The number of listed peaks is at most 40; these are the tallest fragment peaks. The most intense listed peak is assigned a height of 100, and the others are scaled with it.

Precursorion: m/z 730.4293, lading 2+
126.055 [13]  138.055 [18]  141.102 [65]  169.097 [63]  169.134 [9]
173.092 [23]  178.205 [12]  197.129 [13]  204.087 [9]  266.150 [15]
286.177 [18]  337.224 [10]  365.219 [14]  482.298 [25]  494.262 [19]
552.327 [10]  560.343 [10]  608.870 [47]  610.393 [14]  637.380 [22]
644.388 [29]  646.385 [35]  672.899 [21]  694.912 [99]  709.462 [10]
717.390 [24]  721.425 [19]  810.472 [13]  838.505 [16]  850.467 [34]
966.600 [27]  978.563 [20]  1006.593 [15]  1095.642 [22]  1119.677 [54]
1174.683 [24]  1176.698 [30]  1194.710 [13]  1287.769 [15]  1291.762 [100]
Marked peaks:
ion	m/z
y2 +GP	173.09
y3 +I	286.18
y5 +PV	482.30
y6 +K	610.39
y7 +V	709.46
y8 +E	838.51
y9 +K	966.60
y10 +E	1095.64
y11 +V	1194.71
y12 +P	1291.76
y12^2+	646.39
y13^2+ +P	694.91
b2 +AP	169.10
b3 +P	266.15
b4 +V	365.22
b5 +E	494.26
b8 +KEV	850.47
b9 +K	978.56
b11 +PV	1174.68
b12 +I	1287.77
b12^2+	644.39
b13^2+ +G	672.90
y11-H2O	1176.70
y12-H2O^2+	637.38
a2	141.10
a4	337.22
p-H2O^2+	721.43
internal PV-CO	169.13
internal PV	197.13
Candidates, best first:
1. APPVEKEVKPVIGP [near certain, 99%]
Modifications: none
Elemental formula: C68H114N16O19
Calculated mass: 1458.8446 Da
Explained intensity: 79%
Bonds covered: 12 of 13
Protein's organism: Physcomitrium patens
Neutral mass: 1458.844 Da
Order taken from the database: P10-V11

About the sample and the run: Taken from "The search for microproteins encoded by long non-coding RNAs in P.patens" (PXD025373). In terms of species, the sample is from Physcomitrium patens. Sample details: material: gametophore; extract: endogenous peptides. Proteolytic digestion was not part of the sample preparation. The fragmentation method was HCD, and the measurements were made on Q Exactive HF.